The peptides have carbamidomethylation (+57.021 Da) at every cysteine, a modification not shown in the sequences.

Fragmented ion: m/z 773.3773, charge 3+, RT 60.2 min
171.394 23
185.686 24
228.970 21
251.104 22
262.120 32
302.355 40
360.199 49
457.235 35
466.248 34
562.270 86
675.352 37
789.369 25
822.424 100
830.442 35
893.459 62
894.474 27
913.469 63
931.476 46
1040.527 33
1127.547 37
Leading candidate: DRLSASSLTMESFAFLW(+15.99)AGGR
Conf.: possible
Assigned peaks: 360.199 y4 | 562.270 y5 | 675.352 y6 | 822.424 y7 | 893.459 y8 | 1040.527 y9 | 1127.547 y10 | 830.442 b8 | 931.476 b9 | 466.248 b9^2+ | 913.469 b9-H2O | 457.235 b9-H2O^2+

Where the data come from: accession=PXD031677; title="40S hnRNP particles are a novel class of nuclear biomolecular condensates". The sample was sourced from Homo sapiens. Proteolysis: trypsin.